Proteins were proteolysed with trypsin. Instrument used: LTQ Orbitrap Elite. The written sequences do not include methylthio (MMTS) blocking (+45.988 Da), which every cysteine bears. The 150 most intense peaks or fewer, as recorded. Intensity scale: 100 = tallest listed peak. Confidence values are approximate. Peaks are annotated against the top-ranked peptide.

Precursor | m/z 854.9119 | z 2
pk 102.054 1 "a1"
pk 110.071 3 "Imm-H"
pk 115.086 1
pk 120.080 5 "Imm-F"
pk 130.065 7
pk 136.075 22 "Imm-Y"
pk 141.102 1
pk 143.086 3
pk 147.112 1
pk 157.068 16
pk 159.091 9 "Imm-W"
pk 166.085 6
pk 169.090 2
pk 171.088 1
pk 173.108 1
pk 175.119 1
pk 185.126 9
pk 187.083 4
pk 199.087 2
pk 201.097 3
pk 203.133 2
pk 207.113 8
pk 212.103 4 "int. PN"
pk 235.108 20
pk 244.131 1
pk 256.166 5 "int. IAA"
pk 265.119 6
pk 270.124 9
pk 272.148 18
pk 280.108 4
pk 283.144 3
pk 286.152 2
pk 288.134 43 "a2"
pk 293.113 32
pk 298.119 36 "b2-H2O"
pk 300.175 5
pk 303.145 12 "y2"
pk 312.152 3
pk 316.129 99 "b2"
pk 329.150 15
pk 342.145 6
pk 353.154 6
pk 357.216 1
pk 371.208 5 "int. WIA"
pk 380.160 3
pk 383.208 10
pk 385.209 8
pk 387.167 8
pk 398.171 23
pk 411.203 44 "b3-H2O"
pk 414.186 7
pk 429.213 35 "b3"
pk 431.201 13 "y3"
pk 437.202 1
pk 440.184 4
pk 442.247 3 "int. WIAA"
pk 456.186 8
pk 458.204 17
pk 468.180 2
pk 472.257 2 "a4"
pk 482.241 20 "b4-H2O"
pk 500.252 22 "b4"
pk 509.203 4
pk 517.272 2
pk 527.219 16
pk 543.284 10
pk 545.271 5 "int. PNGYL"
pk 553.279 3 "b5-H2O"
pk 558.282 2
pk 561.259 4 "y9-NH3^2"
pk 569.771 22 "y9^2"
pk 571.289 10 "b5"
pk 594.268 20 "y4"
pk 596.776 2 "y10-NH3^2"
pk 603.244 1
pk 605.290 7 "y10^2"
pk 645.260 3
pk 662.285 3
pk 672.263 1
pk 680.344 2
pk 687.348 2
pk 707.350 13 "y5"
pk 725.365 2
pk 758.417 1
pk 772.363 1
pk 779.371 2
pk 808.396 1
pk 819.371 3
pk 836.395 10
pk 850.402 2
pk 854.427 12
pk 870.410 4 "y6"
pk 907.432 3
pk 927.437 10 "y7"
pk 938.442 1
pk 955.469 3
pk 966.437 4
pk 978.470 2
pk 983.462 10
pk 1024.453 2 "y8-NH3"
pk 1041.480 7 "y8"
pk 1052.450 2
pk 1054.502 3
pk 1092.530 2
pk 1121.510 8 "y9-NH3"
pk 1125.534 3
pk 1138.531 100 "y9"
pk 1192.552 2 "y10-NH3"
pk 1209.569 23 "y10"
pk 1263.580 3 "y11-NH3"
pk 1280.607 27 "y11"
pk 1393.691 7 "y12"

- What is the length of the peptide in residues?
  The peptide has 14 residues.

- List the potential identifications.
  EWIAAPNGYLYQFH
Match probability: 99%